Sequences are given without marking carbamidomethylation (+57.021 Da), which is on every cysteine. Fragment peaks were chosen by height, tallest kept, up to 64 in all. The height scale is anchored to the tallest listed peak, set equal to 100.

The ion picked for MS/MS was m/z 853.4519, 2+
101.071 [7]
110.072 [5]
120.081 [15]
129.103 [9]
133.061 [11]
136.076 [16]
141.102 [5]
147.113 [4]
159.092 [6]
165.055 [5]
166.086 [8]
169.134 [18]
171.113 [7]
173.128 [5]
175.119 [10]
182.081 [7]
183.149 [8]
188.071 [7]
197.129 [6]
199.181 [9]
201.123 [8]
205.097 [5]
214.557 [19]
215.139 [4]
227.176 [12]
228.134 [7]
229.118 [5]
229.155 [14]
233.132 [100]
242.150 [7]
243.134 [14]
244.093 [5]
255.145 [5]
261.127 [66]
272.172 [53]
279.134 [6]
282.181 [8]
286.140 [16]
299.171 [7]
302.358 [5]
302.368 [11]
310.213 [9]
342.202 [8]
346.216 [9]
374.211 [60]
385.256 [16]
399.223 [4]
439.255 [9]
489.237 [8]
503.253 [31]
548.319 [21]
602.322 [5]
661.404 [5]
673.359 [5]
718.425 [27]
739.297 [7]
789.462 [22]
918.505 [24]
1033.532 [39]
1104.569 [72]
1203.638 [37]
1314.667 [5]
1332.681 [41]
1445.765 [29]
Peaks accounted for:
- 233.132: a2
- 1104.569: y10
- 261.127: b2
- 374.211: b3
- 272.172: y2
- 1332.681: y12
- 1033.532: y9
- 1203.638: y11
- 503.253: b4
- 1445.765: y13
- 718.425: y6
- 918.505: y8
- 789.462: y7
- 548.319: y4
- 385.256: y3
- 286.140: VAD internal
- 136.076: immonium Y
- 243.134: IE internal
- 227.176: II internal
- 175.119: y1
- 310.213: b3-CH4SO
- 199.181: II-CO internal
- 346.216: a3
- 439.255: b4-CH4SO
- 342.202: IEV internal
- 201.123: EV-CO internal
- 242.150: AGI internal
- 171.113: VA internal
- 197.129: b2-CH4SO
- 229.118: EV internal
- 602.322: b5
- 1314.667: y12-H2O
- 661.404: y5
- 673.359: b6
- 255.145: y2-NH3
- 215.139: IE-CO internal
Candidate: M(ox)IIEVADEAGIYIPR, 90%
Mods: oxidation on M1 | Elemental formula: C76H124N18O24S | Calculated monoisotopic mass: 1704.8757 Da | Precursor mass error: +8.0 ppm | Matched intensity: 78% | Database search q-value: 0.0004

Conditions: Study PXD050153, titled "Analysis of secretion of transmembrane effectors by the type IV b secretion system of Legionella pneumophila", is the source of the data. The sample was sourced from Legionella pneumophila. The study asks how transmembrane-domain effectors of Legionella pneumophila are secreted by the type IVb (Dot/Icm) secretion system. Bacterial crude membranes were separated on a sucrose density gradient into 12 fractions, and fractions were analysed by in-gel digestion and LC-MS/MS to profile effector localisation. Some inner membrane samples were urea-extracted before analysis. Sucrose gradient membrane fractionation into 12 fractions, optional 8 M urea extraction, SDS-PAGE, in-gel trypsin/chymotrypsin digestion; Easy-nLC 1200 reversed phase 57 or 87 min gradient, Q Exactive HF data-dependent HCD. The proteins underwent trypsin digestion. Dissociation method: HCD.